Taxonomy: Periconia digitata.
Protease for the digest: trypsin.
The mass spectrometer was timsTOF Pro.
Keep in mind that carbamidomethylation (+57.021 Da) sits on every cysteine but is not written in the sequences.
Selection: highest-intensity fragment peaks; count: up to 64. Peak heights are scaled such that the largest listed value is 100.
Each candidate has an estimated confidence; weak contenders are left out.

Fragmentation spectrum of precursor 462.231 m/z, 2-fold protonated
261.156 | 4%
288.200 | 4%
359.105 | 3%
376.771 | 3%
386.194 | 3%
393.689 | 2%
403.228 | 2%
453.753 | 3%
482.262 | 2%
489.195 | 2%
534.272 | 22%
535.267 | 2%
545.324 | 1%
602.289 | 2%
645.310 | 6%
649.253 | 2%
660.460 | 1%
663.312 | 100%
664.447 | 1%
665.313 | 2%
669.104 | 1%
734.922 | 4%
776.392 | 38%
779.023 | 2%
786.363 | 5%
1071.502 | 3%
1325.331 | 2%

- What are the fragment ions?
  288.200: y2 +LR, 403.228: y3 +D, 534.272: y4 +M, 663.312: y5 +E, 776.392: y6 +L, 261.156: b2 +FL, 386.194: y3-NH3, 645.310: y5-H2O, 489.195: internal LEMD

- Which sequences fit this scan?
  FLEMDLR [0.99]